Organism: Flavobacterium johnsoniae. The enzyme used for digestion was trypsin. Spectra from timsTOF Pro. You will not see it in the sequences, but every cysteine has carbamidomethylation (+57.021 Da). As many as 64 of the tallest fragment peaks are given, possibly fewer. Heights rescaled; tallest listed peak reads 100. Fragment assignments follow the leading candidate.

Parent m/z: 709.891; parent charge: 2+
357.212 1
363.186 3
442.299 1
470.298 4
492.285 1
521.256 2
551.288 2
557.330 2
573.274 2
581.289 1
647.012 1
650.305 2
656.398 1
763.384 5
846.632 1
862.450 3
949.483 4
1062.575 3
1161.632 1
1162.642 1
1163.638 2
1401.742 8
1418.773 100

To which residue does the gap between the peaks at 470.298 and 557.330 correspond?
The two peaks differ by 87.032; this matches serine (S), residue mass 87.032.

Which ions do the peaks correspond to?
[(363.186, "y3"), (521.256, "y5"), (650.305, "y6"), (763.384, "y7"), (862.450, "y8"), (949.483, "y9"), (1062.575, "y10"), (1161.632, "y11"), (357.212, "b3"), (470.298, "b4"), (557.330, "b5"), (656.398, "b6"), (442.299, "a4"), (1418.773, "prec"), (1162.642, "y11 13C"), (1163.638, "y11 13C2")]

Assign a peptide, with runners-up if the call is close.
{"KEVLSVLESATDK": "99%"}